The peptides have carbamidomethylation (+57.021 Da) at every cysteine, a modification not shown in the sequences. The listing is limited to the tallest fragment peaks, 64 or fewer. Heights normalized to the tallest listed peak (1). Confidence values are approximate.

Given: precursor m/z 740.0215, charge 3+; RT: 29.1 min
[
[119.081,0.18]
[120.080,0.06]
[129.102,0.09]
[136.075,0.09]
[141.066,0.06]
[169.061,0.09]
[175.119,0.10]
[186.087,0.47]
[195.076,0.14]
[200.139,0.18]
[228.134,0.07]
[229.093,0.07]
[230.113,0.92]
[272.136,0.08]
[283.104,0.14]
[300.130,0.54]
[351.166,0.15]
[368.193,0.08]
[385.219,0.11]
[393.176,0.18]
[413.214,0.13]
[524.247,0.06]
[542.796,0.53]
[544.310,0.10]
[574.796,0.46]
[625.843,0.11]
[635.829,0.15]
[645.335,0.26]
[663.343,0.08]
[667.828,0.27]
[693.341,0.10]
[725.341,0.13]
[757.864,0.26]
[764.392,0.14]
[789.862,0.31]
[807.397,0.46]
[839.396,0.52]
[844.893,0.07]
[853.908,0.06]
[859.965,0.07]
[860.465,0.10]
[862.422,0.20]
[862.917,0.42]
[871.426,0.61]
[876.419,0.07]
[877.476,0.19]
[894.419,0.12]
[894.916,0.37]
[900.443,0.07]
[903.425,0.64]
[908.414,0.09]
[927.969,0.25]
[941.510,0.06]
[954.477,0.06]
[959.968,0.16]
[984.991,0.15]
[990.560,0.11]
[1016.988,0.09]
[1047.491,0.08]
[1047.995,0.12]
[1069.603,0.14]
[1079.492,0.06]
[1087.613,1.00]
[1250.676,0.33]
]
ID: ANNIQVEDADIRESAAQM[Oxidation]AR
Estimated probability: 90%
Not ruled out: none
PTMs: oxidation on M18 | Mass error: -0.8 ppm | Intensity explained: 61% | Bond coverage: 9 of 19 | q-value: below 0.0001 | Measured neutral mass: 2217.043 Da
Assignments: y1+ 175.12, y10++ 574.80, y12++ 667.83, y13++ 725.34, y14++ 789.86, y15++ 839.40, y16++ 903.43, y17++ 959.97, y18++ 1016.99, b2+ 186.09, b3+ 300.13, b4+ 413.21, y10-CH4SO++ 542.80, y12-CH4SO++ 635.83, y13-CH4SO++ 693.34, y14-CH4SO++ 757.86, y15-CH4SO++ 807.40, y16-CH4SO++ 871.43, y16-H2O++ 894.42, y16-NH3++ 894.92, y17-CH4SO++ 927.97, y18-CH4SO++ 984.99, b2-NH3+ 169.06, b3-NH3+ 283.10, b5-NH3+ 524.25, a3+ 272.14, a4+ 385.22, SAA internal 230.11

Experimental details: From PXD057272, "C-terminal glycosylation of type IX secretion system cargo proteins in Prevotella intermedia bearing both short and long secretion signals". The sample was sourced from Prevotella intermedia ATCC 25611 = DSM 20706. The proteins had been digested by trypsin. Instrument | Orbitrap Fusion Lumos.